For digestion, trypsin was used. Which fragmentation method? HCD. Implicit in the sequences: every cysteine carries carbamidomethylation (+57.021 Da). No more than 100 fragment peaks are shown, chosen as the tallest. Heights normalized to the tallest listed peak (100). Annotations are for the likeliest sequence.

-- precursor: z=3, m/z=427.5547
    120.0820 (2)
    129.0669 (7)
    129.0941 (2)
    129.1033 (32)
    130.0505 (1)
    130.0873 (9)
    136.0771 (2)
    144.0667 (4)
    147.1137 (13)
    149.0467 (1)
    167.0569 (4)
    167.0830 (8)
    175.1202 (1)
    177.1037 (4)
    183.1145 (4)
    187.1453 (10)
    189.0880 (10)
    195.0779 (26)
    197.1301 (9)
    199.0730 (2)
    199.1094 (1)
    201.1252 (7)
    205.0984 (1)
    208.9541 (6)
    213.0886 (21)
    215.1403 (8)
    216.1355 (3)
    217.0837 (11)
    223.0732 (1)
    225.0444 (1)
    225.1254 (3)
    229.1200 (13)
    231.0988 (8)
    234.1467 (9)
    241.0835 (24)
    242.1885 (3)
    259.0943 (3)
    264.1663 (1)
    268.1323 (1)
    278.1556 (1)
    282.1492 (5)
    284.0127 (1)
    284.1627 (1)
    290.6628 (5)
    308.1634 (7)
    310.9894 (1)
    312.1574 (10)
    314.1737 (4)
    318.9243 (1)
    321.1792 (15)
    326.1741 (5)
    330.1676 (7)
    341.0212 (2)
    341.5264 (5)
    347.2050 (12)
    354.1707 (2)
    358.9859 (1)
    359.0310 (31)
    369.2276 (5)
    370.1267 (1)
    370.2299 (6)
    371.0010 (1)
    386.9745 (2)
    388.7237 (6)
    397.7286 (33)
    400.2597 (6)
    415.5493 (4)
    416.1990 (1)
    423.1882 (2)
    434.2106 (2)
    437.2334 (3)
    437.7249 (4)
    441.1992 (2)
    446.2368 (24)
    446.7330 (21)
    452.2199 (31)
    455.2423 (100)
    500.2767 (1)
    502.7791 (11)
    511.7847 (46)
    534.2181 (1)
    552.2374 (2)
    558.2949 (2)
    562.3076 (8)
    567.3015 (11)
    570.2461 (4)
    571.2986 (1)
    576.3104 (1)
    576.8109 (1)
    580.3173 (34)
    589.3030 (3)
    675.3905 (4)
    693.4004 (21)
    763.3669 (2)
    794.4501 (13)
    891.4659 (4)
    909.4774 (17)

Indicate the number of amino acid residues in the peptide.
Its length is 11 residues.

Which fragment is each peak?
y1 at 147.1137; y2 at 234.1467; y3 at 321.1792; y4 at 452.2199; y5 at 580.3173; y5^2 at 290.6628; y6 at 693.4004; y6^2 at 347.2050; y7 at 794.4501; y7^2 at 397.7286; y8 at 909.4774; y8^2 at 455.2423; y9^2 at 511.7847; y9^3 at 341.5264; y10^2 at 576.3104; b2 at 259.0943; y1-18 at 129.1033; y1-17 at 130.0873; y2-18 at 216.1355; y4-18 at 434.2106; y5-18 at 562.3076; y5-17^2 at 282.1492; y6-18 at 675.3905; y7-18^2 at 388.7237; y8-18 at 891.4659; y8-18^2 at 446.2368; y8-17^2 at 446.7330; y9-18^2 at 502.7791; y10-18^2 at 567.3015; b2-18 at 241.0835; b3-18 at 354.1707; b5-18 at 570.2461; a2 at 231.0988; int. TL-28 at 187.1453; int. DT-28 at 189.0880; int. TL-18 at 197.1301; int. DT-18 at 199.0730; int. ID-28 at 201.1252; int. TL at 215.1403; int. DT at 217.0837; int. ID at 229.1200; int. LK at 242.1885; int. IDT-18 at 312.1574; int. IDT at 330.1676; y10^2+i at 576.8109

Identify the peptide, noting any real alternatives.
  EEIDTLKMSSK - 0.99